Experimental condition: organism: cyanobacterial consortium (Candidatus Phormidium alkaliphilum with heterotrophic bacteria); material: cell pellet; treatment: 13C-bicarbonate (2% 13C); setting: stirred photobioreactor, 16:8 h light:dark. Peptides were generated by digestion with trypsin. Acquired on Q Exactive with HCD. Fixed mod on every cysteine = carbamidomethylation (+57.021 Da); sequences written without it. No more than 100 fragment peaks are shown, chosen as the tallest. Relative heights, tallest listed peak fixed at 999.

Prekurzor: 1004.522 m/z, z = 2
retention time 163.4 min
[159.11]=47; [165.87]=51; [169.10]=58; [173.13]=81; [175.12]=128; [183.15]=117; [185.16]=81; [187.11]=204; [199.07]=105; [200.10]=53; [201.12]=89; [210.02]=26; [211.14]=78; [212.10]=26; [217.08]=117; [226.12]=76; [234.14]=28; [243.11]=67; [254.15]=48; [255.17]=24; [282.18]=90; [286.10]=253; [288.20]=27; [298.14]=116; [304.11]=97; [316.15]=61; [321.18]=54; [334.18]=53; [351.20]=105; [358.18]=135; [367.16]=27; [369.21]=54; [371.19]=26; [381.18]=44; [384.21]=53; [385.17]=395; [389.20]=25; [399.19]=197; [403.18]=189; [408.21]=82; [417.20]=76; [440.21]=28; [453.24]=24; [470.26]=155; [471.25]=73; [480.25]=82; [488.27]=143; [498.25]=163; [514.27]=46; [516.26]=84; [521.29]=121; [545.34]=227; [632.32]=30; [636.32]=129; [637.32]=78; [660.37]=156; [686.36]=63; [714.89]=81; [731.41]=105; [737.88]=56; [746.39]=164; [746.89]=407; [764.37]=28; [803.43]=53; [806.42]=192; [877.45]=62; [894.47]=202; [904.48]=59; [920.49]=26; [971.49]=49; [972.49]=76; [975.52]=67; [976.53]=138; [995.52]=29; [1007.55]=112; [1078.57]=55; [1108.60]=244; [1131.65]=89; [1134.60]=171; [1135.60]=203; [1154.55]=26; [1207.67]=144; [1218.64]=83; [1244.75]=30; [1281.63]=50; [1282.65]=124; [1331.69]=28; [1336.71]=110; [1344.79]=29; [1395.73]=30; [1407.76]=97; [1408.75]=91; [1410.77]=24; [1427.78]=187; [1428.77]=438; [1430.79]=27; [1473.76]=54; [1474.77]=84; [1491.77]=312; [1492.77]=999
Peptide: ISANQSAEVTIYAN[Deamidated]GTVIR
Confidence: almost certain, 99%
Lower-ranked matches: none close
Elemental formula: C86H142N24O31
Monoisotopic mass: 2007.0273 Da
Share of listed intensity explained: 18%
Backbone bonds with an ion: 13 of 18
Residues whose order the peaks leave open: I1-S2, A3-Q5, G15-V17
Fragment assignments:
ion	m/z
a2	173.13
y1	175.12
b2	201.12
b3-H2O	254.15
y2	288.20
b5	514.27
y5	545.34
y6	660.37
y7	731.41
y8-NH3	877.45
y8	894.47
precursor-H2O++	995.52
y9	1007.55
y10	1108.60
y11	1207.67
y12	1336.71
y13	1407.76